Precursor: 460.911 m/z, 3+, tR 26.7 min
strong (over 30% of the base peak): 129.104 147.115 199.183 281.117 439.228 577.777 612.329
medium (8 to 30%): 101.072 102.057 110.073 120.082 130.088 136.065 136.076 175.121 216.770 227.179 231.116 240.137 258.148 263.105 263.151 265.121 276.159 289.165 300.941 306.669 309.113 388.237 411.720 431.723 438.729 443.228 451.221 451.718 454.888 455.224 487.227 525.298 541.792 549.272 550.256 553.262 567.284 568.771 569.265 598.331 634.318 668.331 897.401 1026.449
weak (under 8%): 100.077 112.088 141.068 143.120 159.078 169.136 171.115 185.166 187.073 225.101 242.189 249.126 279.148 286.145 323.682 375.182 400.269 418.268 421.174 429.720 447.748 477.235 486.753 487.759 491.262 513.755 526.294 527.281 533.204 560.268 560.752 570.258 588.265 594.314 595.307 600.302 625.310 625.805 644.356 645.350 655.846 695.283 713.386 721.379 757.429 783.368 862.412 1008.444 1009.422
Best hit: LIKENDTQYEK
Chance of being right: 99%
Elemental formula: C60H97N15O22
Calculated monoisotopic mass: 1379.6933 Da
Explained intensity: 43%
Backbone bonds with an ion: 10 of 10
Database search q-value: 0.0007
From protein: S41 family peptidase (RAK27_17835, A0AAW9JUJ5)
Protein positions: 476-486
Precursor neutral mass: 1379.711 Da
Residues the ladder does not order: none
Marked peaks:
129.10	y1-H2O
199.18	a2
577.78	y9^2
439.23	y3
147.12	y1
634.32	y10^2
1026.45	y8
569.27	y9-NH3^2
668.33	y5
130.09	y1-NH3
136.08	Y immonium
550.26	y4-NH3
567.28	y4
258.15	y2-H2O
276.16	y2
227.18	b2
102.06	E immonium
897.40	y7
568.77	y9-H2O^2
101.07	Q immonium
549.27	y4-H2O
625.81	y10-NH3^2
713.39	b6
1009.42	y8-NH3
1008.44	y8-H2O
169.14	b3-H2O^2
783.37	y6
421.17	QYE internal
625.31	y10-H2O^2

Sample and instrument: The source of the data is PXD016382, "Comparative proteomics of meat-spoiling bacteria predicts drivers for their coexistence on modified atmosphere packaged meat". Conditions of this sample: material: bacterial cells; medium: meat simulation medium; time: exponential growth phase. The enzyme used for digestion was trypsin. Acquisition: HCD on Q Exactive HF-X.